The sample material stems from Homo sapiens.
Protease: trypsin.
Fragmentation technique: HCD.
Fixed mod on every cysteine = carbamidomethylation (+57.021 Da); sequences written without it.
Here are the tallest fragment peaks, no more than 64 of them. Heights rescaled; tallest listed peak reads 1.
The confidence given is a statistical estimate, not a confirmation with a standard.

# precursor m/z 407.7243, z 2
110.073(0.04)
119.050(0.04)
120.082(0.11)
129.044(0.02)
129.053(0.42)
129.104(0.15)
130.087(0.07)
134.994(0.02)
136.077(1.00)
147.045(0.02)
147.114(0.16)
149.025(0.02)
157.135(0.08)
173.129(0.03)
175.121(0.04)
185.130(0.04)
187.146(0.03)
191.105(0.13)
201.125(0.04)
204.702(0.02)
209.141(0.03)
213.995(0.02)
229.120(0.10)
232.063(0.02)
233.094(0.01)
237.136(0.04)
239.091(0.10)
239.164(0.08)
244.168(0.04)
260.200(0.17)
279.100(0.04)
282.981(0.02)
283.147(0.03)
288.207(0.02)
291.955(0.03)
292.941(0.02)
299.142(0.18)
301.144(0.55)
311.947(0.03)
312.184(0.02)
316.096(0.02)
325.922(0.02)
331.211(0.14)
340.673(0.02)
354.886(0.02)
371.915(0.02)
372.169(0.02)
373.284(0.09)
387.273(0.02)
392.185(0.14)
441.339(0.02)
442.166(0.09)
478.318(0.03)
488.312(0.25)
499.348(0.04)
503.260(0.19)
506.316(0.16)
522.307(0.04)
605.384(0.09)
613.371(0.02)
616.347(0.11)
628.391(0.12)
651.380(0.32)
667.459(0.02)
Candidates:
  YYDILK (0.95)
Error: +8.3 ppm
Matched intensity: 43%
Bond coverage: 5 of 5
Precursor neutral mass: 813.434 Da
Order taken from the database: none
Interpreted peaks:
- Imm-Y, 136.077
- y5, 651.380
- y4, 488.312
- a2, 299.142
- y2, 260.200
- y1, 147.114
- y1-H2O, 129.104
- internal YDI, 392.185
- y3, 373.284
- b3, 442.166
- y1-NH3, 130.087